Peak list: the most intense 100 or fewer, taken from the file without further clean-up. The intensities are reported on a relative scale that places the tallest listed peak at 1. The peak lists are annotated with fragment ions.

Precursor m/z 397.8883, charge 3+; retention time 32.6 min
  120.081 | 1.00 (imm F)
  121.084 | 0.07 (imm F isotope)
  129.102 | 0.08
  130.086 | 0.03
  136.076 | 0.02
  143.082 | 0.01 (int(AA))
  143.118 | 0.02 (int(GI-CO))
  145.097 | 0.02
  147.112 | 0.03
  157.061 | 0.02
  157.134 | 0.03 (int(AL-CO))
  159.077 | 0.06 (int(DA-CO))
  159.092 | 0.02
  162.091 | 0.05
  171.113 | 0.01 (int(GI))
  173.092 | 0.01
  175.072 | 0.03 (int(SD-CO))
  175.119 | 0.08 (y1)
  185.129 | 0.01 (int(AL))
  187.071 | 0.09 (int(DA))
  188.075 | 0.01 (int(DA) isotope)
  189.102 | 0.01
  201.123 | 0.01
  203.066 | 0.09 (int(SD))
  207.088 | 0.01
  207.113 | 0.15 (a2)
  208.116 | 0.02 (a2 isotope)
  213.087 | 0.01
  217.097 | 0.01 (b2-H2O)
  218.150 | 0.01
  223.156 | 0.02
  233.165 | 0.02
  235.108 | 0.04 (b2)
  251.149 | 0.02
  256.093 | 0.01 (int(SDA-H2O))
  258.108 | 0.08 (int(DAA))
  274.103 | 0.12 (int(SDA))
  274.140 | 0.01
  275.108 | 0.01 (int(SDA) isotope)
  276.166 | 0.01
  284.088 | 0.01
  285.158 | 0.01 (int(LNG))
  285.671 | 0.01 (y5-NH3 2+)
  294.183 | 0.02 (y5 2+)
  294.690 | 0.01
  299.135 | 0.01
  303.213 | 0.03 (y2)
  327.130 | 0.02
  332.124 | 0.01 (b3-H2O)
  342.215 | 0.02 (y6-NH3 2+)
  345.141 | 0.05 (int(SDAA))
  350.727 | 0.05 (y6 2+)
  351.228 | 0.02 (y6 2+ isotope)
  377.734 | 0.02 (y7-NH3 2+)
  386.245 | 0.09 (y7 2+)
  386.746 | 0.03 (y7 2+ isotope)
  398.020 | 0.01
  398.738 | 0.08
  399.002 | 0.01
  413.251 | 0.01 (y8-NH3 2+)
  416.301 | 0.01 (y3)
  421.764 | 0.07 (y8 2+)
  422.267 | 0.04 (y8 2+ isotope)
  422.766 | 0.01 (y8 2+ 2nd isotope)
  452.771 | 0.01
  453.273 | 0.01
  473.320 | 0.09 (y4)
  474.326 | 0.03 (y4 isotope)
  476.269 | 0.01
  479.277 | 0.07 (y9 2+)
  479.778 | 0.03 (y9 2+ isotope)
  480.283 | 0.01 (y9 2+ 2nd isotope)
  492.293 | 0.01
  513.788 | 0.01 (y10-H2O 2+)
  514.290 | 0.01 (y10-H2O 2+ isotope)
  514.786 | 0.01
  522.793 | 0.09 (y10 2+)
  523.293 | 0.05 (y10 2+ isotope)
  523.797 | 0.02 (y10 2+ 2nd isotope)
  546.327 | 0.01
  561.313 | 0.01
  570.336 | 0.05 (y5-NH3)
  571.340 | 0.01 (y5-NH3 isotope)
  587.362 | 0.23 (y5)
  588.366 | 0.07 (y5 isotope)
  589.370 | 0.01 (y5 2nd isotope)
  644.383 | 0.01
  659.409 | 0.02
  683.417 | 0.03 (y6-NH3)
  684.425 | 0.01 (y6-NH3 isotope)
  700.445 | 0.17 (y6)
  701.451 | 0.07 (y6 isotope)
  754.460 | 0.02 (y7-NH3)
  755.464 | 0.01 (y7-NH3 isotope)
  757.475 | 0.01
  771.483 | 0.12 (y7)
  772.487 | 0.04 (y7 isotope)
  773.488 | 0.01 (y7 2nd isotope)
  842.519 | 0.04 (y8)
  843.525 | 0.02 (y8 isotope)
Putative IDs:
#1 FSDAALNGIKR, 99%
Formula: C52H86N16O16; Calculated mass: 1190.6408 Da; Precursor error: +1.9 ppm; Cleavages seen: 10 of 10; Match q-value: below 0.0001; Taxon: Dicentrarchus labrax; Precursor neutral mass: 1190.643 Da; Order not shown by the fragments: none

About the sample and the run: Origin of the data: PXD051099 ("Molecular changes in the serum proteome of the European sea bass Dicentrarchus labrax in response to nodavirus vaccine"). The sample analysed here came from Dicentrarchus labrax. The peptides come from proteins digested with trypsin. Tandem mass spectra were obtained on Orbitrap Exploris 480.